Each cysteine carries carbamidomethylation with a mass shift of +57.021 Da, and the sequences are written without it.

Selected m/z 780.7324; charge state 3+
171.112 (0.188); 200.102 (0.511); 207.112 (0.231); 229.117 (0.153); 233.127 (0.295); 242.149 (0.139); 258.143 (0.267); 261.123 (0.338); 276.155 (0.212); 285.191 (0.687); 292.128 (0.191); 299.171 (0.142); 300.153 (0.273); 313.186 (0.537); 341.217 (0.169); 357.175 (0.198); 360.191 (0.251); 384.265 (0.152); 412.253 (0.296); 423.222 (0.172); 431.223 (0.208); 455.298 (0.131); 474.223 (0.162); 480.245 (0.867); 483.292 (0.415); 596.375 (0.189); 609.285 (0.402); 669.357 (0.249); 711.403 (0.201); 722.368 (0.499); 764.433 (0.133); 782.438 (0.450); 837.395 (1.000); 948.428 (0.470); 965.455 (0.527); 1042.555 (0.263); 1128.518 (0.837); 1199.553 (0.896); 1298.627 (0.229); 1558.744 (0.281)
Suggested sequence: AAGIVAIDAPYVAYQDLEGFEK
Conf.: almost certain
Could also be: nothing close
Modifications: none; Mass error: +2.9 ppm; Backbone bonds with an ion: 17 of 21; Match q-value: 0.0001; From protein: Citrate lyase (Moth_0400, Q2RLF5); Protein positions: 185-206; Protein's organism: Moorella thermoacetica
Peak labels: 171.112 (int GI), 200.102 (b3), 229.117 (int ID), 233.127 (int PY-CO), 242.149 (int AGI), 258.143 (y2-H2O), 261.123 (int PY), 276.155 (y2), 285.191 (a4), 292.128 (int YQ), 300.153 (int AID), 313.186 (b4), 341.217 (int AGIV), 357.175 (int QDL), 360.191 (int PYV), 412.253 (b5), 423.222 (y3), 455.298 (a6), 474.223 (y8-H2O 2+), 480.245 (y4), 483.292 (b6), 596.375 (b7), 609.285 (y5), 711.403 (b8), 722.368 (y6), 764.433 (b9-H2O), 782.438 (b9), 837.395 (y7), 948.428 (y8-NH3), 965.455 (y8), 1042.555 (b11), 1128.518 (y9), 1199.553 (y10), 1298.627 (y11), 1558.744 (y13)

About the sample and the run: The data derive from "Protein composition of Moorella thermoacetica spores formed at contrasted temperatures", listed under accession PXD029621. The sample under study is from Moorella thermoacetica ATCC 39073. Sample conditions: strain: ATCC 39073; material: spores; treatment: sporulation at 55 °C; medium: meat liver agar; extract: total spore protein extract. Proteins were digested with trypsin. Instrument: Exactive Plus; fragmentation: HCD.